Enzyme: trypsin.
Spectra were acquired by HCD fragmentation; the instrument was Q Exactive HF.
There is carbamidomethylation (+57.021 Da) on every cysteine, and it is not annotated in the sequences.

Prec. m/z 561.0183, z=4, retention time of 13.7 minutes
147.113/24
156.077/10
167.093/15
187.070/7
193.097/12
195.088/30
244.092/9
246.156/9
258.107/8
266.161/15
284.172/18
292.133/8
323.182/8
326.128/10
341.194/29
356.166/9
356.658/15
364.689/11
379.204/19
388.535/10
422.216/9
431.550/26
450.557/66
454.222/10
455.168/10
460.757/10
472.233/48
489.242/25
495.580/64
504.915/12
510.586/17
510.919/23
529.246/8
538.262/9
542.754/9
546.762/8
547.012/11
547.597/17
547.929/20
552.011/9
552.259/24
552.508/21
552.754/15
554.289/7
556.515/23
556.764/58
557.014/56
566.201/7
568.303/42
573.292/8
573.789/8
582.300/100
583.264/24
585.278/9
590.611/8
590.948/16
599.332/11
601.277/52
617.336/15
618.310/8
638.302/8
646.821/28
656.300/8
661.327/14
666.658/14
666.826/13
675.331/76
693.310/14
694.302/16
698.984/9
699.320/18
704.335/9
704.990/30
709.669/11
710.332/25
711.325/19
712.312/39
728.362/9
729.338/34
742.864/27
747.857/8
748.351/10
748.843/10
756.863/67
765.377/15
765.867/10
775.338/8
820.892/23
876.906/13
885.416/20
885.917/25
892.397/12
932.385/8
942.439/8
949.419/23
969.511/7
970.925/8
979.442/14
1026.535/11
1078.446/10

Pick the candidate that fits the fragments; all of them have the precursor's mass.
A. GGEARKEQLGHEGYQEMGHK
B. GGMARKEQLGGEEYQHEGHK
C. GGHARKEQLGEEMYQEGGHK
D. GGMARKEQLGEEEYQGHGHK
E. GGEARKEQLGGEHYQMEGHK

(A)
Matched b and y ions stand at 33 for A, 6 for B, 12 for C, 7 for D and 25 for E.

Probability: 99%
What each peak is: 147.11 y1, 167.09 int GH-CO, 187.07 int GE, 195.09 int GH, 244.09 b3, 258.11 int EQ, 266.16 y2-H2O, 284.17 y2, 292.13 y5-H2O(2+), 323.18 y3-H2O, 326.13 int MGH, 341.19 y3, 356.17 y6-H2O(2+), 356.66 y6-NH3(2+), 364.69 b7(2+), 388.54 b11(3+), 431.55 b12(3+), 450.56 b13(3+), 454.22 y4-H2O, 455.17 int EMGH, 472.23 y4, 504.92 b14(3+), 546.76 y19(4+), 547.01 y19(4+)+i, 547.60 b15(3+), 547.93 b15(3+)+i, 556.52 parent-H2O(4+), 556.76 parent-NH3(4+), 557.01 parent-NH3(4+)+i, 573.29 b11-H2O(2+), 573.79 b11-NH3(2+), 582.30 b11(2+), 583.26 y5-H2O, 590.61 b16(3+), 590.95 y15(3+), 599.33 b6, 601.28 y5, 638.30 b12-NH3(2+), 646.82 b12(2+), 666.66 y17(3+), 666.83 b13-NH3(2+), 675.33 b13(2+), 693.31 y12(2+), 698.98 b19(3+), 699.32 b19(3+)+i, 709.67 y18(3+), 711.33 y6-H2O, 712.31 y6-NH3, 728.36 b7, 729.34 y6, 747.86 b14-H2O(2+), 748.35 b14-NH3(2+), 756.86 b14(2+), 820.89 b15(2+), 876.91 b16-NH3(2+), 885.42 b16(2+), 885.92 y15(2+), 892.40 y7, 932.39 y8-NH3, 949.42 y8, 969.51 b9, 970.93 b18-NH3(2+), 979.44 b18(2+), 1026.54 b10